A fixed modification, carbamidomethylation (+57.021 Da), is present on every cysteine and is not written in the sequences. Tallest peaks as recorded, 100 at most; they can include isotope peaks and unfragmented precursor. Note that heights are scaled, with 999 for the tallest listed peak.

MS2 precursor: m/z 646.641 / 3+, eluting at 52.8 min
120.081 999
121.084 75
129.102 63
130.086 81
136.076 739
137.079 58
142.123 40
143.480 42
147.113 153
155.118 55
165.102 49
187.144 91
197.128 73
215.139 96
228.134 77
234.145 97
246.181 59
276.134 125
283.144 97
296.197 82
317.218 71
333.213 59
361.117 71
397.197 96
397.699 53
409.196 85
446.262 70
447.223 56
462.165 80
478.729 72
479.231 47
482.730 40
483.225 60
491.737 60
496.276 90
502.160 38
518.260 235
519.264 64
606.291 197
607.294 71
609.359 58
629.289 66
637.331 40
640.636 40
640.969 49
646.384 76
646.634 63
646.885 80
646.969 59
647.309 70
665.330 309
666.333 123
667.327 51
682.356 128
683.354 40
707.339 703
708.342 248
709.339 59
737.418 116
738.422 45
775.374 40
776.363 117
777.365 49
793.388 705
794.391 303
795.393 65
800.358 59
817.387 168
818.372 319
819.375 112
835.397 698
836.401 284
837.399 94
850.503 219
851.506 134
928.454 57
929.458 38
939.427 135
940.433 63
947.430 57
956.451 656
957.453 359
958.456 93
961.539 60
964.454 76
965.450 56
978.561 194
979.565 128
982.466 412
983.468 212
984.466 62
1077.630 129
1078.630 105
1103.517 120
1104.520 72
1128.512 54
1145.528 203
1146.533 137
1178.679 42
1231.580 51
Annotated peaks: imm F (120.08), imm Y (136.08), b6 (793.39), y6 (707.34), y7 (835.40), b7 (956.45), y8 (982.47), b7 iso1 (957.45), y7-NH3 (818.37), b5 (665.33), b6 iso1 (794.39), y7 iso1 (836.40), y6 iso1 (708.34), b4 (518.26), y8 iso1 (983.47), y9 (1145.53), y5 (606.29), y7-H2O (817.39), y1 (147.11), y9 iso1 (1146.53), b7-NH3 (939.43), int FQ (276.13), b5 iso1 (666.33), b8 (1103.52), b6-NH3 (776.36), y7-NH3 iso1 (819.38), b6 2+ (397.20), y7 iso2 (837.40), b7 iso2 (958.46), y7-H2O 2+ (409.20), y1-NH3 (130.09), int TCEA (462.17), y8-H2O (964.45), imm F iso1 (121.08), b8 iso1 (1104.52), b7 2+ (478.73), int CEA (361.12), y3 (317.22), y5 iso1 (607.29), y4 (446.26), b6 iso2 (795.39), b4 iso1 (519.26), b7-NH3 iso1 (940.43), y1-H2O (129.10), y8 iso2 (984.47), y8 2+ (491.74), y8-NH3 2+ (483.23), y6 iso2 (709.34), y2 (246.18), imm Y iso1 (137.08), a7 (928.45), y8-H2O iso1 (965.45), b3 (447.22), b1 (155.12), y9-NH3 (1128.51), b6 2+ iso1 (397.70), b9 (1231.58), precursor-H2O 3+ iso1 (640.97), b6-NH3 iso1 (777.37), b7 2+ iso1 (479.23), a5 (637.33), y8-H2O 2+ (482.73), b6-H2O (775.37), precursor-H2O 3+ (640.64), a7 iso1 (929.46)
Sequences that fit:
1. [Delta:H(2)C(2)]-KYEAFQYFQTCEAVK (prob. 0.85)
Modifications: an acetaldehyde adduct on the N-terminus
Theoretical neutral mass: 1936.9029 Da
Cleavages seen: 13 of 14
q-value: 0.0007
Protein's organism: Caenorhabditis elegans
Neutral mass: 1936.901 Da
Stretches of unproven order: Y2-E3

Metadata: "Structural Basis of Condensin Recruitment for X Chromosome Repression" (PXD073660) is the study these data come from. Derived from Caenorhabditis elegans. Sample details: treatment: BS3 cross-linking; dose: 0.5 mM BS3; extract: in-gel trypsin digest of cross-linked bands. Proteolysis was carried out with trypsin. The measurements were made on Orbitrap Ascend.